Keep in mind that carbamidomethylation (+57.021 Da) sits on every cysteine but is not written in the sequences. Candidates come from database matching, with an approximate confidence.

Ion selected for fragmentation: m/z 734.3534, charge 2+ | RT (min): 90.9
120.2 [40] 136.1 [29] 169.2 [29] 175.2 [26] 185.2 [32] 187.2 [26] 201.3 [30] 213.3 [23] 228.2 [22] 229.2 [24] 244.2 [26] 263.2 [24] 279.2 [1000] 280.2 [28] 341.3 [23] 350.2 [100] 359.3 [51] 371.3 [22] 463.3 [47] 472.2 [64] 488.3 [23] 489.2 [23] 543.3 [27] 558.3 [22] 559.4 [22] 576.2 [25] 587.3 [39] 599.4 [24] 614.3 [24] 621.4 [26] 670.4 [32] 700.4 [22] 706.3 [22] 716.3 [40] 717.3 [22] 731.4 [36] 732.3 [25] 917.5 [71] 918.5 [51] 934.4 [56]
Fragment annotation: 279.2 y2 +PY, 350.2 y3 +A, 201.3 b2 +LS, 463.3 b4 +FD, 576.2 b5 +I, 934.4 b8 +NED, 558.3 b5-H2O, 917.5 b8-NH3, 120.2 imm. F, 136.1 imm. Y, 918.5 b8-NH3 iso1
Putative IDs:
1. LSFDINEDIAAPY | 99%
Modifications: none; Chemical formula: C67H98N14O23; Error: -0.5 ppm; Matched intensity: 64%; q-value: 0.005; Cleavage: one end was not made by the enzyme; Stretches of unproven order: L1-S2, F3-D4, N6-D8, I9-A10, P12-Y13

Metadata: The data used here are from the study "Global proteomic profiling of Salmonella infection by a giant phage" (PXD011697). The sample: organism: Salmonella enterica serovar Typhimurium; material: cells; medium: M9CA medium with glucose. Protein digestion was performed with trypsin. Analysis was carried out on Orbitrap Fusion Lumos. Fragment tolerance: 0.5 m/z.